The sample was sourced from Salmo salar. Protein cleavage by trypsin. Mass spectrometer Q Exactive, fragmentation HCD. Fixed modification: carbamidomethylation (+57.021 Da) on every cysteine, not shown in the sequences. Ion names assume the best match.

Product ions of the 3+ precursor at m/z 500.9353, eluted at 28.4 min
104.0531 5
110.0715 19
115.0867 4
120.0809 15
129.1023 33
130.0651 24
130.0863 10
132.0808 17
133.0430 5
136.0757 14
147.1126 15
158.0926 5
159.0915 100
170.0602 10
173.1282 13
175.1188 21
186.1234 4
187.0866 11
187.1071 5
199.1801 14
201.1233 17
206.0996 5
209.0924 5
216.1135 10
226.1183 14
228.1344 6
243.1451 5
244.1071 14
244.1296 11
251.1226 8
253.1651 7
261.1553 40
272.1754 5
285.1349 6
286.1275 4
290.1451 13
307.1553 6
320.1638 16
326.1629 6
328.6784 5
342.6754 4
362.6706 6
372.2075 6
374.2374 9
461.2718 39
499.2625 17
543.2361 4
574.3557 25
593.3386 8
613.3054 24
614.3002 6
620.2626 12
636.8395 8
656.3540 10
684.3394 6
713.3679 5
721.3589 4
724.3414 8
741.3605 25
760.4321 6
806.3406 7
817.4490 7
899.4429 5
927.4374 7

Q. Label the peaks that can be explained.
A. 147.11 is y1; 261.16 is y2; 374.24 is y3; 461.27 is y4; 574.36 is y5; 760.43 is y6; 817.45 is y7; 499.26 is b4; 613.31 is b5; 307.16 is b5 2+; 684.34 is b6; 342.68 is b6 2+; 741.36 is b7; 927.44 is b8; 129.10 is y1-H2O; 130.09 is y1-NH3; 243.15 is y2-H2O; 244.13 is y2-NH3; 372.21 is y6-NH3 2+; 253.17 is b2-NH3; 724.34 is b7-NH3; 362.67 is b7-NH3 2+; 713.37 is a7; 899.44 is a8; 173.13 is int(LS-CO); 201.12 is int(LS); 216.11 is int(GW-CO); 228.13 is int(IN); 244.11 is int(GW); 159.09 is imm(W)

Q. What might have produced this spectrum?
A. IRNDNAGWLSINK (high)

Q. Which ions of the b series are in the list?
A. b4, b5, b6, b7 and b8.

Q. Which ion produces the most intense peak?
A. The annotation at m/z 159.0915 is imm(W), which stands for the immonium ion of tryptophan.

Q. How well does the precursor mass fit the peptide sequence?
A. Computed m/z 500.9354, giving -0.3 ppm error.

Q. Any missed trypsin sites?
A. 1 missed: after R2.